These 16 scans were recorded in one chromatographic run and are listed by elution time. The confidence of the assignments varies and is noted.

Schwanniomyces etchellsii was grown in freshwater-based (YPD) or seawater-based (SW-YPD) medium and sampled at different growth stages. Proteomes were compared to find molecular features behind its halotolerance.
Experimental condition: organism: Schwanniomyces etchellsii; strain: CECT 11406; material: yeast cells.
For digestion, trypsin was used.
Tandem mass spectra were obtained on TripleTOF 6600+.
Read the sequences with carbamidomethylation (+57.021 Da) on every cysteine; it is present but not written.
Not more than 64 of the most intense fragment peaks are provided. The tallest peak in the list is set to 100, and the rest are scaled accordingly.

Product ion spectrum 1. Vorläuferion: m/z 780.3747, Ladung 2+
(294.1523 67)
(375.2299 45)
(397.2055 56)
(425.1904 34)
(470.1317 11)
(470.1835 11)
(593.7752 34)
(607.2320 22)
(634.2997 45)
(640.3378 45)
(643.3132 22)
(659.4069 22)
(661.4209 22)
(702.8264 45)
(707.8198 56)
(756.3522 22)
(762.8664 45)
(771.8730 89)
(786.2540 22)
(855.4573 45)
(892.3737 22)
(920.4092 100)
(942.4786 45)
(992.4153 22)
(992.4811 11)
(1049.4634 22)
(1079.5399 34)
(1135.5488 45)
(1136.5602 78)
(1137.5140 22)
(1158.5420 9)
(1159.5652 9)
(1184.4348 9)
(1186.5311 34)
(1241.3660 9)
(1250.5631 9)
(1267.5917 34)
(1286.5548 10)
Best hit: VGHMGHSVDAGHVEK - probable, 90%
Modified residues: none
Error: +2.4 ppm
Bonds covered: 4 of 14
Precursor neutral mass: 1558.735 Da
Residues the ladder does not order: V1-H3, G5-D9, A10-H12, V13-K15
Fragment matches:
294.1523	b3
375.2299	y3
425.1904	b4
640.3378	y6
771.8730	parent-NH3++
920.4092	b9
1135.5488	y11

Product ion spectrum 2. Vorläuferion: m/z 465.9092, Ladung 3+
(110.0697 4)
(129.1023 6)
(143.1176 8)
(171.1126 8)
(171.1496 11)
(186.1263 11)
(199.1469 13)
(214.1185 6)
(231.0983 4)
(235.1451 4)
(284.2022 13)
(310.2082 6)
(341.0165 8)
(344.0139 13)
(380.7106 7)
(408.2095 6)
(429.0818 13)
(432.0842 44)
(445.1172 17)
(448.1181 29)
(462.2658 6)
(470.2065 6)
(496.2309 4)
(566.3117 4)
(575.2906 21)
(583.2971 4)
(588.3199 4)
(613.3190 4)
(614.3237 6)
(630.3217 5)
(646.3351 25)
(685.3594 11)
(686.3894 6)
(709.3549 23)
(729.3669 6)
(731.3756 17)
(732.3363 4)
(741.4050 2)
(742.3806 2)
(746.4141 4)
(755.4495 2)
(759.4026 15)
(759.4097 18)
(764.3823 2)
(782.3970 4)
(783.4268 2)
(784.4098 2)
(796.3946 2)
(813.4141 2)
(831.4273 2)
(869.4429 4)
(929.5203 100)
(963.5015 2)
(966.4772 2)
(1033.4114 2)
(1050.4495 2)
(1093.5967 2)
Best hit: HGFAGLQASHGVSK - probable, 90%
Modified residues: none
Error: +0.2 ppm
Bonds covered: 5 of 13
Precursor neutral mass: 1394.706 Da
Residues the ladder does not order: H1-G5, H10-K14
Fragment matches:
110.0697	H immonium
129.1023	y1-H2O
470.2065	b5
583.2971	b6
614.3237	y6
685.3594	y7
764.3823	b8-H2O
782.3970	b8
796.3946	y8-NH3
813.4141	y8
869.4429	b9

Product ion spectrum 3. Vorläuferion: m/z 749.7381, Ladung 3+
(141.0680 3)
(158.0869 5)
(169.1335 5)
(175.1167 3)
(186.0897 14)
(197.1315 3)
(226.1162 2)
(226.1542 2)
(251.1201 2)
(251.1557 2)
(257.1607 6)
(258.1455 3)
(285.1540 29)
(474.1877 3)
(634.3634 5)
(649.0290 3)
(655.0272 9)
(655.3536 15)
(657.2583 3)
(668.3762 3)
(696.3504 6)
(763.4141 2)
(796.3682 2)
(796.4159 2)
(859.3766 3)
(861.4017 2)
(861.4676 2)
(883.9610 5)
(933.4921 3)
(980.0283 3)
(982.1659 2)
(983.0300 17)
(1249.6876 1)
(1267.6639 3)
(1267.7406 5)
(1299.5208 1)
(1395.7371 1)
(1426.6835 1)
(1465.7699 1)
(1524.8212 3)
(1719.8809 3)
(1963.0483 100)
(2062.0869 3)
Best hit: NAVPVEIEGAPSTPQKEQKPK - probable, 90%
Modified residues: none
Error: +0.8 ppm
Bonds covered: 7 of 20
Precursor neutral mass: 2246.192 Da
Residues the ladder does not order: N1-A2, E6-I7, G9-A10, P11-K21
Fragment matches:
186.0897	b2
226.1162	int. PQ
226.1542	y2-H2O
257.1607	a3
258.1455	int. KE
285.1540	b3
634.3634	y11++
883.9610	y16++
933.4921	y17++
1249.6876	y11-H2O
1395.7371	y13
1524.8212	y14
1963.0483	y18
2062.0869	y19

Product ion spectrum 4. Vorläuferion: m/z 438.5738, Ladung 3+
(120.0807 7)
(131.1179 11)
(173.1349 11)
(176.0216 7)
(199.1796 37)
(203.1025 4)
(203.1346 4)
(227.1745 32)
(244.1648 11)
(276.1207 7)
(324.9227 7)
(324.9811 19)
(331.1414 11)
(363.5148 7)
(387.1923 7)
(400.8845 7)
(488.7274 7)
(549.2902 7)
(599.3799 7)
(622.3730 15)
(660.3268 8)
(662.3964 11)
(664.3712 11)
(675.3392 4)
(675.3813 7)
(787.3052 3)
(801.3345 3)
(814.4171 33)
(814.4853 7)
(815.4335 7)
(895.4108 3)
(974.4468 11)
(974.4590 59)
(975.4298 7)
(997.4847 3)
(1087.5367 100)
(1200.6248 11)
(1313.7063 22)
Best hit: LLICGPPEMKR - probable, 90%
Modified residues: only the fixed ones
Error: +0.0 ppm
Bonds covered: 4 of 10
Precursor neutral mass: 1312.700 Da
Residues the ladder does not order: G5-R11
Fragment matches:
199.1796	a2
227.1745	b2
331.1414	int. ICG
814.4171	y7
974.4590	y8
1087.5367	y9
1200.6248	y10
1313.7063	parent

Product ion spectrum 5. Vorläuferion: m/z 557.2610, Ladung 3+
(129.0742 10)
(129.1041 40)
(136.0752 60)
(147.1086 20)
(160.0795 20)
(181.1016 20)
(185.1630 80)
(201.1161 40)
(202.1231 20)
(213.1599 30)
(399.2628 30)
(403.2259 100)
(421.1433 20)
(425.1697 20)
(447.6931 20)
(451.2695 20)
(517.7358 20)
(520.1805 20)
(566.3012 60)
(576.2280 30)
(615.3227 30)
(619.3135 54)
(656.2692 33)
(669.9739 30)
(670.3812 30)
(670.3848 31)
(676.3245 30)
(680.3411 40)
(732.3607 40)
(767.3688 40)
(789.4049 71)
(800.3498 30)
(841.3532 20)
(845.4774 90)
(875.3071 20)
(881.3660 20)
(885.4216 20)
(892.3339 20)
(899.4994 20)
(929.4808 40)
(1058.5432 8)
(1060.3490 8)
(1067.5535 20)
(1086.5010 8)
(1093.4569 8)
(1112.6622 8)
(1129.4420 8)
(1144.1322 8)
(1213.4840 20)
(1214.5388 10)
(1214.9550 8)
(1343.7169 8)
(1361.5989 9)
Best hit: LVPFDSEDSNYGQAK - probable, 90%
Modified residues: none
Error: -1.2 ppm
Bonds covered: 6 of 14
Precursor neutral mass: 1668.761 Da
Residues the ladder does not order: L1-V2, P3-F4, D5-D8, G12-K15
Fragment matches:
129.1041	y1-H2O
136.0752	Y immonium
185.1630	a2
213.1599	b2
403.2259	y4
566.3012	y5
576.2280	int. PFDSE
680.3411	y6
767.3688	y7
1213.4840	y11

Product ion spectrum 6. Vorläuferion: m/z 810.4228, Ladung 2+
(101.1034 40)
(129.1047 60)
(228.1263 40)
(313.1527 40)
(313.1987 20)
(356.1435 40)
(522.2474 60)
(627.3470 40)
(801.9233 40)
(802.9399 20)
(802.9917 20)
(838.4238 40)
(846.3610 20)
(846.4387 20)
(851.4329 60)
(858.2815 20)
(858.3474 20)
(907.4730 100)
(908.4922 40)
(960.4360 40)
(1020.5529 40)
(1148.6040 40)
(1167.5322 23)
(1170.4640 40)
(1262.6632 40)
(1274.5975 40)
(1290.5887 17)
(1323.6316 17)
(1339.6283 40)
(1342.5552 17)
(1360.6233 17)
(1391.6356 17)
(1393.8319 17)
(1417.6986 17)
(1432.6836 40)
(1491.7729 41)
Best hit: KNDIEIGVATAEGFR - probable, 90%
Modified residues: none
Error: -0.3 ppm
Bonds covered: 4 of 14
Precursor neutral mass: 1618.831 Da
Residues the ladder does not order: N2-D3, I4-E5, G7-R15
Fragment matches:
801.9233	parent-NH3++
907.4730	y9
1020.5529	y10
1262.6632	y12
1491.7729	y14

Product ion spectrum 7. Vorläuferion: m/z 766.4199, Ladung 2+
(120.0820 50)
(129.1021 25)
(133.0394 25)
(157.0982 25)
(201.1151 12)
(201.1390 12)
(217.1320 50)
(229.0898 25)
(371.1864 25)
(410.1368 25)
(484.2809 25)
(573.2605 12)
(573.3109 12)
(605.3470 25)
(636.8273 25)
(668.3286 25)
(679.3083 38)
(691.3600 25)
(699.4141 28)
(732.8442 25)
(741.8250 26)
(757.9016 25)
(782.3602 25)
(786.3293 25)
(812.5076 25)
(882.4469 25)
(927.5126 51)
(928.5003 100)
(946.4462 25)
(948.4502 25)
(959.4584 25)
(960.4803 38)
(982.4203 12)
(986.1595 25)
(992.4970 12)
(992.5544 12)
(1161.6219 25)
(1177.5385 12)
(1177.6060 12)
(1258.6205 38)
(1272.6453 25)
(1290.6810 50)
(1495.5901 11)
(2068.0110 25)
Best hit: KLESFPEDLNVLK - probable, 90%
Modified residues: none
Error: -2.7 ppm
Bonds covered: 5 of 12
Precursor neutral mass: 1530.825 Da
Residues the ladder does not order: K1-L2, S4-F5, P6-D8, L9-V11, L12-K13
Fragment matches:
120.0820	F immonium
129.1021	y1-H2O
636.8273	b11++
668.3286	int. PEDLNV
757.9016	parent-NH3++
927.5126	y8
946.4462	b8
1161.6219	y10
1272.6453	b11
1290.6810	y11

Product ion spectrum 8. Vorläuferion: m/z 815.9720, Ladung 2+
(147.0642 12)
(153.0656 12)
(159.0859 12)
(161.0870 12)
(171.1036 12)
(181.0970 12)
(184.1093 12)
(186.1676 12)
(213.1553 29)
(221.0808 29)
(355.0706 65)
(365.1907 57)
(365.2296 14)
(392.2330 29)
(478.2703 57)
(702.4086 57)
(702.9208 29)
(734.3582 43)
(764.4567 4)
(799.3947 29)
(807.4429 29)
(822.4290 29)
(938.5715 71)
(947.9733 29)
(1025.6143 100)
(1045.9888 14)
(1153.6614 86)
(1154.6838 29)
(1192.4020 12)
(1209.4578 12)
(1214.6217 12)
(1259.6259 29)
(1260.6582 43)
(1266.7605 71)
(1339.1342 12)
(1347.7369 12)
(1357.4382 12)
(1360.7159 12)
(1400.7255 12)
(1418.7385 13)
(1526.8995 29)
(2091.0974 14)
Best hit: NLHLGASPVLNQVLR - probable, 90%
Modified residues: none
Error: -1.2 ppm
Bonds covered: 5 of 14
Precursor neutral mass: 1629.929 Da
Residues the ladder does not order: N1-L2, G5-A6, P8-R15
Fragment matches:
365.1907	b3
478.2703	b4
702.4086	y13++
807.4429	parent-NH3++
938.5715	y8
1025.6143	y9
1153.6614	y11
1266.7605	y12

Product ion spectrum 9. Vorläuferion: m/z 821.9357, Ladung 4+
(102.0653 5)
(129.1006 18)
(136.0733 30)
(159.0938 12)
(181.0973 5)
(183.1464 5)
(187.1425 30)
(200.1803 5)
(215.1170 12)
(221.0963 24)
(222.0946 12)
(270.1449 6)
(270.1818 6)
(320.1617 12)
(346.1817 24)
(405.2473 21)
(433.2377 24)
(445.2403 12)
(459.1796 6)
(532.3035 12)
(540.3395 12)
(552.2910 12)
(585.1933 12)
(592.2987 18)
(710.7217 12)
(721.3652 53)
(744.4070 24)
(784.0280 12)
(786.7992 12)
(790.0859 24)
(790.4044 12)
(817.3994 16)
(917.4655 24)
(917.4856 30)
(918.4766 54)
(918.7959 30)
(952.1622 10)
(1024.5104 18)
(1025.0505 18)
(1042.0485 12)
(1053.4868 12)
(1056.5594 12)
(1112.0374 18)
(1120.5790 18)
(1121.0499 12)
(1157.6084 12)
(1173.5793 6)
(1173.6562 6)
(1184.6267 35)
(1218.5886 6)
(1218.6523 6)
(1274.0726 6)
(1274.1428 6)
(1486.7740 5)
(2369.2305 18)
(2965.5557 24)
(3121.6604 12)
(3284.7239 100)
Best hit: YGVIVHDRDTPNLIDRFVEKPVEFVGNR - probable, 90%
Modified residues: none
Error: +1.1 ppm
Bonds covered: 7 of 27
Precursor neutral mass: 3283.714 Da
Residues the ladder does not order: G2-V3, I4-V5, H6-E19, P21-V22, E23-V25, G26-R28
Fragment matches:
136.0733	Y immonium
270.1818	int. GVI
320.1617	b3
346.1817	y3
721.3652	y6
790.0859	b20+++
917.4856	y8
918.4766	y23+++
1056.5594	y18-NH3++
1120.5790	b19++
1157.6084	y10-NH3
1184.6267	b20++
2965.5557	y25
3121.6604	y27
3284.7239	parent

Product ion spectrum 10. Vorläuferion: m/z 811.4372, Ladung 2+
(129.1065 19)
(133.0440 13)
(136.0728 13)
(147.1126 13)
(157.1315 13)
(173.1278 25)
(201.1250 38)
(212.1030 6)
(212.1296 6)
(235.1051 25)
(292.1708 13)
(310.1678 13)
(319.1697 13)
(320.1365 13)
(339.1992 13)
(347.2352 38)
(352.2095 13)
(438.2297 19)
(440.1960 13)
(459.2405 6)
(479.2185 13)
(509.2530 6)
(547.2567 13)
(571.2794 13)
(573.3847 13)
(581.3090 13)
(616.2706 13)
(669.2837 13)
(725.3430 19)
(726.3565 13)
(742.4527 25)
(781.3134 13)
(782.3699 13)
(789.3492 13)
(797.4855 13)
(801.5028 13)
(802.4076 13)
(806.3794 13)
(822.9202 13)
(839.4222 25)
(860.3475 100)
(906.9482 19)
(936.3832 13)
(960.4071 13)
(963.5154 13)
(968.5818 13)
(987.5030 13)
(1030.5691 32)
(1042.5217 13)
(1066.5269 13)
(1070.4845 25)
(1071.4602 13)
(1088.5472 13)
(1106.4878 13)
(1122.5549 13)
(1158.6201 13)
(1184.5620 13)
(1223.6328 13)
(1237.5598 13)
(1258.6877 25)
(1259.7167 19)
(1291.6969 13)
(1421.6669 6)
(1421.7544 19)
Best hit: SIYDLNDEVLISLK - secure, 99%
Modified residues: none
Error: -0.7 ppm
Bonds covered: 7 of 13
Precursor neutral mass: 1620.860 Da
Residues the ladder does not order: S1-I2, N6-D7, E8-I11, S12-L13
Fragment matches:
136.0728	Y immonium
147.1126	y1
173.1278	a2
201.1250	b2
347.2352	y3
479.2185	b4
801.5028	y7
1030.5691	y9
1258.6877	y11
1421.7544	y12

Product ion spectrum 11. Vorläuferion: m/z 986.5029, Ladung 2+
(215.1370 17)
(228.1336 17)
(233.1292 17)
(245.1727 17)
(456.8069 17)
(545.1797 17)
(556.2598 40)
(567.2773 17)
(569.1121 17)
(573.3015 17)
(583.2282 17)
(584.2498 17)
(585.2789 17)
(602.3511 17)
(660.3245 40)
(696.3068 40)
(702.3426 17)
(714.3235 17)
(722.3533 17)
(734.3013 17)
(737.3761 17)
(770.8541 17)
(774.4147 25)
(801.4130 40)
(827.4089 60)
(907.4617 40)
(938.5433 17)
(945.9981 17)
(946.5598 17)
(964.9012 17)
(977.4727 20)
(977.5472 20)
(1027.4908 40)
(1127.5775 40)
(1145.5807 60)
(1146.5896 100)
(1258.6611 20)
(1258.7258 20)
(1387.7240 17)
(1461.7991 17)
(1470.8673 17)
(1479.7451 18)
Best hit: ASPSLEEISASVVENVNRA - probable, 90%
Modified residues: none
Error: +0.2 ppm
Bonds covered: 7 of 18
Precursor neutral mass: 1970.991 Da
Residues the ladder does not order: A1-S2, P3-E6, S9-V12, N15-A19
Fragment matches:
228.1336	a3
556.2598	int. PSLEE
567.2773	b6-H2O
573.3015	y5
585.2789	b6
696.3068	b7-H2O
702.3426	y6
714.3235	b7
801.4130	y7
827.4089	b8
907.4617	y17++
977.4727	parent-H2O++
1127.5775	y11-H2O
1145.5807	y11
1258.6611	y12
1387.7240	y13

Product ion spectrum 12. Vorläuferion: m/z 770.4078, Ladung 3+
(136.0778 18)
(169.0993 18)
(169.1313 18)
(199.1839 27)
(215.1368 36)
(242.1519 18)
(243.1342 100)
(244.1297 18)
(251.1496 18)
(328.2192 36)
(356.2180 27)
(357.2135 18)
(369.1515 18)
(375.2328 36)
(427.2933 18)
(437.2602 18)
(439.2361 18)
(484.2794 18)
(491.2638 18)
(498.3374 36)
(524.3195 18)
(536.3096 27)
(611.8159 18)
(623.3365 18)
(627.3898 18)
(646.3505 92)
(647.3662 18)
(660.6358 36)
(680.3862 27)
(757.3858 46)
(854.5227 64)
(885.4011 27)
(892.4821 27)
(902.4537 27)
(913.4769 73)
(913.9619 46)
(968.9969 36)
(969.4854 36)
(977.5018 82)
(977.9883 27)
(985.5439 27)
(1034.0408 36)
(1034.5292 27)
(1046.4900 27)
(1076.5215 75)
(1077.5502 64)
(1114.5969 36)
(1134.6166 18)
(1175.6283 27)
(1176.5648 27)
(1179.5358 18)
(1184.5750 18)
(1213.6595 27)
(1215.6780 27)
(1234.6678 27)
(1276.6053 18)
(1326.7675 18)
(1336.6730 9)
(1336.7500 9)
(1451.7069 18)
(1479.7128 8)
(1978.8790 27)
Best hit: ELIQDVVSHIVSSQQGVDTVR - probable, 90%
Modified residues: none
Error: -0.3 ppm
Bonds covered: 8 of 20
Precursor neutral mass: 2308.202 Da
Residues the ladder does not order: E1-L2, D5-I10, G16-D18, T19-R21
Fragment matches:
215.1368	a2
242.1519	int. IQ
243.1342	b2
251.1496	int. HI
328.2192	a3
356.2180	b3
375.2328	y3
484.2794	b4
646.3505	y6
757.3858	y7-NH3
902.4537	y8
913.4769	y17++
968.9969	y18-NH3++
977.5018	y18++
1034.0408	y19++
1076.5215	y10
1134.6166	b10
1215.6780	b11-H2O

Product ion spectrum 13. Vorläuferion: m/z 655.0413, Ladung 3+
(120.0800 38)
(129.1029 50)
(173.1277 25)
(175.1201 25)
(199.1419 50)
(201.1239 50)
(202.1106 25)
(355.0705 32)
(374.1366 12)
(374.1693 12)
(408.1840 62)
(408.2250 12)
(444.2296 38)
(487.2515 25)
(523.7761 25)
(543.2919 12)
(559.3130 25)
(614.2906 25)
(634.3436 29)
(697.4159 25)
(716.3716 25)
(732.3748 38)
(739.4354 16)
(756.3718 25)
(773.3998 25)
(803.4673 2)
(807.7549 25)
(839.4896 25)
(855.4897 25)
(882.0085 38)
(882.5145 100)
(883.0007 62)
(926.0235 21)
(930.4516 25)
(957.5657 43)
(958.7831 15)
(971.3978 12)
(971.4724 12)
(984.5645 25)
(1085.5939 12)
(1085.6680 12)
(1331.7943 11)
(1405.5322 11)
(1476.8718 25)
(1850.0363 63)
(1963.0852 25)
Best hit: LSSAQFLMKPLILITCK - probable, 90%
Modified residues: only the fixed ones
Error: -1.3 ppm
Bonds covered: 6 of 16
Precursor neutral mass: 1962.102 Da
Residues the ladder does not order: S3-Q5, F6-M8, P10-I14, T15-K17
Fragment matches:
120.0800	F immonium
129.1029	y1-H2O
173.1277	a2
201.1239	b2
374.1693	int. SSAQ
408.1840	y3
487.2515	b5
543.2919	b10-H2O++
882.0085	y15++
957.5657	y8
1085.5939	b10-H2O
1085.6680	y9
1476.8718	y12
1850.0363	y16

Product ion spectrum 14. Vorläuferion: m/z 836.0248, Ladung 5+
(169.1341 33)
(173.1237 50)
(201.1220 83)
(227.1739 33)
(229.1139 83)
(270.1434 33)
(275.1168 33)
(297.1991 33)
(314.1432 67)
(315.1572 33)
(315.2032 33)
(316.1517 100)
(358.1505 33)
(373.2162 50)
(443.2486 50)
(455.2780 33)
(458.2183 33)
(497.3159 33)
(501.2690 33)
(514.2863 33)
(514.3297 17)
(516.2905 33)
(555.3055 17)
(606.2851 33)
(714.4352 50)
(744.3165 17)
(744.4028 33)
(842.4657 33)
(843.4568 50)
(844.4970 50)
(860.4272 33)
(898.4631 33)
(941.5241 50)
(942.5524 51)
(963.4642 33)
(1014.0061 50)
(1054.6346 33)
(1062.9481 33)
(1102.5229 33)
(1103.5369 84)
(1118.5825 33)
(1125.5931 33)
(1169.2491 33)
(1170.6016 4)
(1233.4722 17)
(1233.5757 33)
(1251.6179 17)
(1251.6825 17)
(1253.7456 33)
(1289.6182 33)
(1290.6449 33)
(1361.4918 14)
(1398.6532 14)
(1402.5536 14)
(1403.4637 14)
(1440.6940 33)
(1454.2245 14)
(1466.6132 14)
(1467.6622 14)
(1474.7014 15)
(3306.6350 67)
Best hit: VESILMSLPATASWLYDHHPEEGTEEAKLVEVLQTPR - uncertain, 60%; or anything else - uncertain, 40%
Precursor neutral mass: 4175.088 Da
Fragment matches:
201.1220	a2
229.1139	b2
270.1434	int. PAT
316.1517	b3
373.2162	y3
443.2486	int. ESIL
458.2183	int. EEAK
501.2690	y4
842.4657	y7
941.5241	y8
1054.6346	y9
1253.7456	y11

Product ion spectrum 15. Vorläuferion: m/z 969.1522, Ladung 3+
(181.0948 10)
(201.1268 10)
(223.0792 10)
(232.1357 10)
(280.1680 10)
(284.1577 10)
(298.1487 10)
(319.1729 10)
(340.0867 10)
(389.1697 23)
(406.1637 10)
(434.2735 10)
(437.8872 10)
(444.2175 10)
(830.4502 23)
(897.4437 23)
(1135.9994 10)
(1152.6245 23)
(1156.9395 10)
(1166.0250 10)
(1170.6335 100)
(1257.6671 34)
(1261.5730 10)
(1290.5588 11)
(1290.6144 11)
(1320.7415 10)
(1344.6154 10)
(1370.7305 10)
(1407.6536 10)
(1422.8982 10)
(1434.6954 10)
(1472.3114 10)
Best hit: GTETYSPELGSWVQLSPQDILQMLGR - uncertain, 60%; or anything else - uncertain, 40%
Precursor neutral mass: 2904.435 Da
Fragment matches:
389.1697	b4
1152.6245	y10-H2O
1170.6335	y10
1257.6671	y11
1290.5588	b12-H2O
1370.7305	y12
1407.6536	b13

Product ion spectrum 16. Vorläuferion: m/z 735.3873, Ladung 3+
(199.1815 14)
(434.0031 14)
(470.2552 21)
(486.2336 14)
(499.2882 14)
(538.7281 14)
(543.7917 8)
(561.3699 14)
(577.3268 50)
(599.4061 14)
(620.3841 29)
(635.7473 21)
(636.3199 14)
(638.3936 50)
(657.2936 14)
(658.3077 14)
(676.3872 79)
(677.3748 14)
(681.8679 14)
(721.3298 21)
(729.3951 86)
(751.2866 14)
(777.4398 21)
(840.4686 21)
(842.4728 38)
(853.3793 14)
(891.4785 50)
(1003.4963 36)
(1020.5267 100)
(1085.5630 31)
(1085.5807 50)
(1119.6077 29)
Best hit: MKIQDIINEVENTVSETIK - probable, 90%
Modified residues: none
Error: -0.2 ppm
Bonds covered: 8 of 18
Precursor neutral mass: 2203.140 Da
Residues the ladder does not order: M1-I6, N8-E9, S15-K19
Fragment matches:
470.2552	b8-NH3++
577.3268	y5
676.3872	y6
729.3951	b6
777.4398	y7
842.4728	b7
891.4785	y8
1003.4963	y9-NH3
1020.5267	y9
1085.5630	b9
1119.6077	y10